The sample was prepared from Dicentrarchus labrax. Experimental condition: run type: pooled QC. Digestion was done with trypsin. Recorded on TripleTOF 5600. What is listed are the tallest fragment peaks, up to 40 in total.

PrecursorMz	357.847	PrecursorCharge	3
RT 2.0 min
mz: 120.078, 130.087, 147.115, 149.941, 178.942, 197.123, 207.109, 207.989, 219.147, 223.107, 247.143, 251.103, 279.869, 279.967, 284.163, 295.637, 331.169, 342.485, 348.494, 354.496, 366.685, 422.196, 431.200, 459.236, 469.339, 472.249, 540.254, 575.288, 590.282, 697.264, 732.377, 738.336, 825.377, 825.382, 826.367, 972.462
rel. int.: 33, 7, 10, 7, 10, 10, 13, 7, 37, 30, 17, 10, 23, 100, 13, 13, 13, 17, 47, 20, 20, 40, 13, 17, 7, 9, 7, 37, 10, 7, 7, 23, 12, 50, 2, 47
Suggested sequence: VFSYYQHK (confidence 0.90)
Intensity explained: 32%
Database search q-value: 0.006
Measured neutral mass: 1070.519 Da
Labelled peaks: 120.078: Imm-F | 130.087: y1-NH3 | 147.115: y1 | 219.147: a2 | 247.143: b2 | 575.288: y4 | 825.382: y6 | 972.462: y7